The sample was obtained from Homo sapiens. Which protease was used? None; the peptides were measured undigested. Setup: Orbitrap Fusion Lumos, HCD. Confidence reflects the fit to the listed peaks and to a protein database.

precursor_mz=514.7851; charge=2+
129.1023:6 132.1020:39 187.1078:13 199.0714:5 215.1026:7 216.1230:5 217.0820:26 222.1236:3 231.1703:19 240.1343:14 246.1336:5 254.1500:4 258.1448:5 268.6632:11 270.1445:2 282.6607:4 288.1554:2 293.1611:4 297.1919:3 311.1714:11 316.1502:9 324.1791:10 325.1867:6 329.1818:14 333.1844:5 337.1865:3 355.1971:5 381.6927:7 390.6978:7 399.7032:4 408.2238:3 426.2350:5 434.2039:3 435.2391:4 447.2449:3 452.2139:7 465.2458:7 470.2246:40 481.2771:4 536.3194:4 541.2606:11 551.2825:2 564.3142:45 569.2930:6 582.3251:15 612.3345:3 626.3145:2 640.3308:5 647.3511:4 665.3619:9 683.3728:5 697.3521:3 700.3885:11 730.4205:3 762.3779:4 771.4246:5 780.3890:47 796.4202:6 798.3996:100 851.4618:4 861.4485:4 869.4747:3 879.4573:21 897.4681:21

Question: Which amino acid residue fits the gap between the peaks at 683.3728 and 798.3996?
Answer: gap=115.0268; residue=aspartate (D); residue mass=115.0269

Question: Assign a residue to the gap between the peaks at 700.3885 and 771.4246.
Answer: The separation is 71.0361, consistent with alanine (A) at residue mass 71.0371.

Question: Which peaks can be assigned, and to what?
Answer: 132.1020 is y1+, 187.1078 is internal-DV-CO, 199.0714 is internal-TD-H2O, 215.1026 is internal-DV, 217.0820 is internal-TD, 231.1703 is y2+, 240.1343 is b2-H2O+, 254.1500 is internal-PGV, 258.1448 is b2+, 282.6607 is b6-H2O++, 297.1919 is internal-KAP, 311.1714 is b3-H2O+, 316.1502 is internal-VTD, 325.1867 is internal-APGV, 329.1818 is b3+, 333.1844 is b7-H2O++, 355.1971 is internal-PGVT, 390.6978 is b8-H2O++, 399.7032 is b8++, 408.2238 is b4-H2O+, 426.2350 is b4+, 447.2449 is y4+, 465.2458 is b5-H2O+, 470.2246 is internal-PGVTD, 564.3142 is b6-H2O+, 569.2930 is internal-PGVTDV, 582.3251 is b6+, 665.3619 is b7-H2O+, 683.3728 is b7+, 700.3885 is y7+, 771.4246 is y8+, 780.3890 is b8-H2O+, 798.3996 is b8+, 869.4747 is a9+, 879.4573 is b9-H2O+, 897.4681 is b9+

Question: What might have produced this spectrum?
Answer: EKAPGVTDVL
Est. probability: 99%
Runners-up: none close

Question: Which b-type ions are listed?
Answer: b2, b3, b4, b6, b7, b8 and b9.

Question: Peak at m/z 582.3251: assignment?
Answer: At m/z 582.3251: b6+, corresponding to the first 6 residues (EKAPGV), charge 1+.

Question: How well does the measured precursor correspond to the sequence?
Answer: Taking 514.7848 as the calculated m/z, the error equals +0.7 ppm.

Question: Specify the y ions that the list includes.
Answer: y1, y2, y4, y7 and y8.